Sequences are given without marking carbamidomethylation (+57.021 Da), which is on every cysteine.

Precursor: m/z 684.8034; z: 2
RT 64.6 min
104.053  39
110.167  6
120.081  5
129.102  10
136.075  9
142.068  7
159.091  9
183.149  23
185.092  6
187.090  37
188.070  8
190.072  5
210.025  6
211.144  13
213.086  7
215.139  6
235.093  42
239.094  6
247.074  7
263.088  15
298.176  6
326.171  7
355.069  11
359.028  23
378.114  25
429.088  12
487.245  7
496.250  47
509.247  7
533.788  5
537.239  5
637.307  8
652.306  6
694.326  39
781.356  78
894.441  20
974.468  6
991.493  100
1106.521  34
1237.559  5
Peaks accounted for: 104.053 = imm M; 136.075 = imm Y; 183.149 = int(PL-CO); 185.092 = int(DP-CO); 211.144 = int(PL); 213.086 = int(DP); 235.093 = a2; 247.074 = int(MD); 263.088 = b2; 298.176 = int(PLS); 326.171 = int(DPL); 378.114 = b3; 487.245 = y9-H2O++; 496.250 = y9++; 509.247 = y4; 637.307 = y5; 694.326 = y6; 781.356 = y7; 894.441 = y8; 974.468 = y9-NH3; 991.493 = y9; 1106.521 = y10; 1237.559 = y11
Likeliest peptide: MMDPLSGQNRGY
Conf.: secure
Modified residues: none
Calculated mass: 1367.5962 Da
Error: -2.9 ppm
Matched intensity: 77%
Cleavages seen: 8 of 11
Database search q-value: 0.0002
Neutral mass: 1367.592 Da
Residues whose order the peaks leave open: N9-Y12

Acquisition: The origin of the sample is Homo sapiens. Conditions of this sample: material: prefrontal cortex, sarkosyl-insoluble filament extract; clinical group: FTLD-TDP type C; extract: sarkosyl-insoluble, chymotrypsin digest; fraction: 4. The enzyme used for digestion was chymotrypsin. Which instrument and fragmentation? Q Exactive Plus and HCD.